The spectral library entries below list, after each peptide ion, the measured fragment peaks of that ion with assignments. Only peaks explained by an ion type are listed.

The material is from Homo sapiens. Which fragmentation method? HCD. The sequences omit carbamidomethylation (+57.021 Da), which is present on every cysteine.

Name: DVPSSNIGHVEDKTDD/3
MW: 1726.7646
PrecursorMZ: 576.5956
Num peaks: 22
110.07 21 immonium H
187.11 100 a2
215.10 12 b2
249.07 7 y2
289.11 4 int(SSN)
350.12 4 y3
386.17 8 int(PSSN)
478.21 7 y4
479.71 6 y8 2+
505.23 45 y14 3+
508.22 6 y9 2+
556.27 4 int(PSSNIG)
593.24 11 y5
665.30 18 y12 2+
699.81 8 y13-H2O 2+
704.27 6 y6-H2O
708.82 32 y13 2+
722.28 15 y6
757.34 14 y14 2+
821.35 12 y7
958.42 5 y8
1015.44 13 y9
Posterior probability: 0.99

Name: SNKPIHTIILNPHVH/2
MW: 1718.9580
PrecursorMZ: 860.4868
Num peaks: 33
110.07 42 immonium H
156.08 100 y1
207.12 27 int(PH-CO)
235.12 43 int(PH)
255.15 68 y2
313.15 11 b3-NH3
334.19 12 int(PHV)
392.20 27 y3
489.25 98 y4
540.31 11 b5
603.30 30 y5
664.89 12 b12 2+
677.37 32 b6
695.90 24 y12 2+
716.38 10 y6
724.91 12 b13-NH3 2+
733.41 77 b13 2+
733.92 81 b13 2+ isotope
759.95 12 y13 2+
774.44 13 b14-NH3 2+
782.95 69 b14 2+
829.46 34 y7
851.49 51 prec-H2O 2+
851.98 35 prec-NH3 2+
891.50 28 b8
942.54 11 y8
1004.58 11 b9
1043.59 31 y9
1117.66 29 b10
1180.67 26 y10
1231.72 60 b11
1390.79 42 y12
1391.80 51 y12 isotope
Posterior probability: 0.99